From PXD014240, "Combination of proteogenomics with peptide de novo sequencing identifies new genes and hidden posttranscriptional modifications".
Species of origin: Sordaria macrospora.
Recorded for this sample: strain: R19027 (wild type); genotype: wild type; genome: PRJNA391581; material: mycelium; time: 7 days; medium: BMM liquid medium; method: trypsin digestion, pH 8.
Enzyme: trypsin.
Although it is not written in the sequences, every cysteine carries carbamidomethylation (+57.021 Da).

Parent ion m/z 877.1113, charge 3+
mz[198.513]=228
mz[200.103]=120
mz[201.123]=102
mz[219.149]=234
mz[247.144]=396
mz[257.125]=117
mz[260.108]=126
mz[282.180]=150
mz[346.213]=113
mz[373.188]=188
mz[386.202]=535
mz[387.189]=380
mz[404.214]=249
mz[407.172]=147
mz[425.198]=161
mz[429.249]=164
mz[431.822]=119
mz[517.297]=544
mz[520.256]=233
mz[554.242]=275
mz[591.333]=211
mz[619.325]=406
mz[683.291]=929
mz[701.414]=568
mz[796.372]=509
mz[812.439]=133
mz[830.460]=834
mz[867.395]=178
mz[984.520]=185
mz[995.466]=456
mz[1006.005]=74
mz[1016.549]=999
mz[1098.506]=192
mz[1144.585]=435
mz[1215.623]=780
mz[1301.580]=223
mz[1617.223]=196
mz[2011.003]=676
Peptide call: VFVCLPPTEEEIAQWEALIQEK, probability 0.90
Modified residues: only the fixed ones
Elemental formula: C120H185N27O37S
Theoretical neutral mass: 2628.3145 Da
Precursor mass error: -0.9 ppm
Measured neutral mass: 2628.312 Da
Order not shown by the fragments: V1-F2, C4-L5, P6-I12, A17-L18, Q20-K22
Assigned peaks:
mz[198.513]=228 unknown
mz[200.103]=120 int(AQ)
mz[201.123]=102 unknown
mz[219.149]=234 a2
mz[247.144]=396 b2
mz[257.125]=117 unknown
mz[260.108]=126 int(VC)
mz[282.180]=150 unknown
mz[346.213]=113 b3
mz[373.188]=188 int(VCL)
mz[386.202]=535 y3-H2O
mz[387.189]=380 y3-NH3
mz[404.214]=249 y3
mz[407.172]=147 int(FVC)
mz[425.198]=161 unknown
mz[429.249]=164 unknown
mz[431.822]=119 unknown
mz[517.297]=544 y4
mz[520.256]=233 int(FVCL)
mz[554.242]=275 int(PPTEE)
mz[591.333]=211 a5
mz[619.325]=406 b5
mz[683.291]=929 int(PPTEEE)
mz[701.414]=568 y6
mz[796.372]=509 unknown
mz[812.439]=133 unknown
mz[830.460]=834 y7
mz[867.395]=178 unknown
mz[984.520]=185 unknown
mz[995.466]=456 unknown
mz[1006.005]=74 y17²⁺
mz[1016.549]=999 y8
mz[1098.506]=192 unknown
mz[1144.585]=435 y9
mz[1215.623]=780 y10
mz[1301.580]=223 unknown
mz[1617.223]=196 unknown
mz[2011.003]=676 y17